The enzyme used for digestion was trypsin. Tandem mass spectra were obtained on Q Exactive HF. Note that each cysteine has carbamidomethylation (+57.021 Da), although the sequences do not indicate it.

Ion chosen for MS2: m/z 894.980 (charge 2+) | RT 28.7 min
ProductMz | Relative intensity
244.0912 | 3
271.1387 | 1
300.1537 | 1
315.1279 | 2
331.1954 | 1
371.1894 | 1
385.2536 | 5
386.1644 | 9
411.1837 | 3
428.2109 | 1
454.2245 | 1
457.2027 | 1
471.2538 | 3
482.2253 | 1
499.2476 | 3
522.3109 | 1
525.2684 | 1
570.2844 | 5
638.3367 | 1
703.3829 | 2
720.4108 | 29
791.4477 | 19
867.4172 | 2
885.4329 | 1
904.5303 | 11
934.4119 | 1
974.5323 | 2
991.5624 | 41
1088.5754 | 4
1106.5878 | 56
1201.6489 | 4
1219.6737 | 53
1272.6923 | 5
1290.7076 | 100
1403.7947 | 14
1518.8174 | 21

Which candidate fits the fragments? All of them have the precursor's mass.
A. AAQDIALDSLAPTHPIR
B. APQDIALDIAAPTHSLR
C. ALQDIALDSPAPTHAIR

A, sequence AAQDIALDSLAPTHPIR. For the b and y ions, the match counts are 16 for A, 1 for B and 1 for C.

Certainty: 99%
Assignments:
internal QD 244.0912
b3+ 271.1387
internal DIA 300.1537
internal AQD 315.1279
y3+ 385.2536
b4+ 386.1644
internal AQDI 428.2109
a5+ 471.2538
b5-NH3+ 482.2253
b5+ 499.2476
y4+ 522.3109
b6+ 570.2844
y6-NH3+ 703.3829
y6+ 720.4108
y7+ 791.4477
b9-H2O+ 867.4172
b9+ 885.4329
y8+ 904.5303
y9-NH3+ 974.5323
y9+ 991.5624
y10-H2O+ 1088.5754
y10+ 1106.5878
y11+ 1219.6737
y12-H2O+ 1272.6923
y12+ 1290.7076
y13+ 1403.7947
y14+ 1518.8174